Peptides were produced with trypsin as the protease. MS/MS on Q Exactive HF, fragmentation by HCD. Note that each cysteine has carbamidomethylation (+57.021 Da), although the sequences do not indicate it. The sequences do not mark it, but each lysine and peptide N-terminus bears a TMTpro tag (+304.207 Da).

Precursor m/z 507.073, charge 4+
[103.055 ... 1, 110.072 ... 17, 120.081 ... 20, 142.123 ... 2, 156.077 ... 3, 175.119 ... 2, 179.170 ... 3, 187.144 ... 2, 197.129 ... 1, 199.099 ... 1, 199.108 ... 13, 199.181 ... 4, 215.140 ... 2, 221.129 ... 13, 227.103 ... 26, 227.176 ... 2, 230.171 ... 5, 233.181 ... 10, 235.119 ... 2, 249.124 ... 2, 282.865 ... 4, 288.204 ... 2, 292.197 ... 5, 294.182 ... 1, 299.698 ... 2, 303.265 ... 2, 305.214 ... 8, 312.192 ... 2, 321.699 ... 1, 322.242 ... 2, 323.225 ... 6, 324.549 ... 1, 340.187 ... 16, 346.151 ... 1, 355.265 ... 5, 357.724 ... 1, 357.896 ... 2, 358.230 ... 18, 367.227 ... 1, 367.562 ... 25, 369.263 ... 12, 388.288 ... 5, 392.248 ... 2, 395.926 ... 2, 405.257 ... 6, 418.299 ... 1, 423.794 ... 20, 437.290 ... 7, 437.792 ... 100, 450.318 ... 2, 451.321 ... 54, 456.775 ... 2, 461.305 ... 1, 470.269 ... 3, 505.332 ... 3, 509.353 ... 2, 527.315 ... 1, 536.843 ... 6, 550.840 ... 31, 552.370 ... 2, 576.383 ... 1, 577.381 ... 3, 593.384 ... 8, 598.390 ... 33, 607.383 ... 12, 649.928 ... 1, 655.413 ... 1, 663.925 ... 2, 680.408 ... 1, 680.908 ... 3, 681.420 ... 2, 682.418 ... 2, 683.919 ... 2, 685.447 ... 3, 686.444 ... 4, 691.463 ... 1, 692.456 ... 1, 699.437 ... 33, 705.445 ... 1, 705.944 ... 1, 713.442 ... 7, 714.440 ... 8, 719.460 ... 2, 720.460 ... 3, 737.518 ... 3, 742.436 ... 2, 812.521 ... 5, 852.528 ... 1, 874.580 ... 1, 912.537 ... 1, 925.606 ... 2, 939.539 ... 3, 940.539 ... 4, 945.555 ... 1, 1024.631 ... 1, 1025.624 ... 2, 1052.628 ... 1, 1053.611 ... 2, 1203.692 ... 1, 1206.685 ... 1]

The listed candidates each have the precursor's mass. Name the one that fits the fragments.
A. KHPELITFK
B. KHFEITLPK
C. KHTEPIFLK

A
The b and y ion matches total 17 for A, 6 for B and 7 for C.

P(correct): 0.99
Ion assignments:
451.32: y1
598.39: y2
299.70: y2^2
699.44: y3
812.52: y4
925.61: y5
737.52: b1
369.26: b1^2
874.58: b2
437.79: b2^2
292.20: b2^3
324.55: b3^3
550.84: b4^2
367.56: b4^3
607.38: b5^2
405.26: b5^3
663.93: b6^2
681.42: y3-H2O
655.41: b6-NH3^2
705.45: b7-H2O^2
187.14: internal-IT-CO
197.13: internal-IT-H2O
199.11: internal-PE-CO
199.18: internal-LI-CO
215.14: internal-IT
221.13: internal-TF-CO
227.10: internal-PE
227.18: internal-LI
235.12: internal-HP
249.12: internal-TF
340.19: internal-PEL
110.07: H immonium
120.08: F immonium
305.21: cleaved tag
705.94: b7-H2O^2 M+1